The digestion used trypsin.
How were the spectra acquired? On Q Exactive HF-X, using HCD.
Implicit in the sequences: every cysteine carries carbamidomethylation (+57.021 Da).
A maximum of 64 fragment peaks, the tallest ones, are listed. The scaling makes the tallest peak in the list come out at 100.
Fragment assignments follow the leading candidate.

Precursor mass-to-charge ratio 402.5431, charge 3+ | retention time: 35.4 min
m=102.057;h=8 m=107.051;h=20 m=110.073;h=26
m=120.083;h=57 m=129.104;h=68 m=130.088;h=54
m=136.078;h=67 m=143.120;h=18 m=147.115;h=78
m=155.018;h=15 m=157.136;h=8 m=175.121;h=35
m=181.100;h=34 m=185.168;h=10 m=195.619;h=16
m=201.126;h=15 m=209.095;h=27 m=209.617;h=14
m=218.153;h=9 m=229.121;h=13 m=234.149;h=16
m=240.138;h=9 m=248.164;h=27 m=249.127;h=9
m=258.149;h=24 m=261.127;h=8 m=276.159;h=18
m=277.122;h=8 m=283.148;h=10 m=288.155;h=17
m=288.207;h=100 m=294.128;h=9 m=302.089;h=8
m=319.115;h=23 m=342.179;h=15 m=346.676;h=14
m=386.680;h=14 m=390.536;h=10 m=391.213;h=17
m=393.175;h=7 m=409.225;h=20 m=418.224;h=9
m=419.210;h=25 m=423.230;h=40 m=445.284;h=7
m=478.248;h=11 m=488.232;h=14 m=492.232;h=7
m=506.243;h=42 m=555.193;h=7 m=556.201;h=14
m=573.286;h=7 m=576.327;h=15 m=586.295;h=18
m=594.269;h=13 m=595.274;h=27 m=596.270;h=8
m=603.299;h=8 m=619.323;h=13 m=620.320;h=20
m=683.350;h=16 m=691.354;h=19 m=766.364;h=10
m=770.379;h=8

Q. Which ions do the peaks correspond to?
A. 147.115 y1 +K; 276.159 y2 +E; 423.230 y3 +F; 586.295 y4 +Y; 683.350 y5 +P; 342.179 y5^2; 770.379 y6 +S; 620.320 b6; 129.104 y1-H2O; 130.088 y1-NH3; 258.149 y2-H2O; 418.224 b4-H2O; 419.210 b4-NH3; 209.617 b4-H2O^2; 506.243 b5-NH3; 603.299 b6-NH3; 766.364 b7-NH3; 249.127 int. FE-CO; 261.127 int. PY; 277.122 int. FE; 102.057 immonium E; 110.073 immonium H; 120.083 immonium F; 136.078 immonium Y

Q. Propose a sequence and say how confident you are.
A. QGLHSPYFEK
Certainty: 0.99

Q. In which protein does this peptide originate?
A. Peptidase M16 (CNY62_03405, A0A1D2KBB4, Brochothrix thermosphacta), residues 439 to 448 (not unique: other genes encoding it, 1).

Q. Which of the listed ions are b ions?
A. b6.

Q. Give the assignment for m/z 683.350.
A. The peak at m/z 683.350 comes from y5, that is, the last 5 residues (PYFEK), charge 1+.

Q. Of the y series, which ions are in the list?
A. y1, y2, y3, y4, y5 and y6.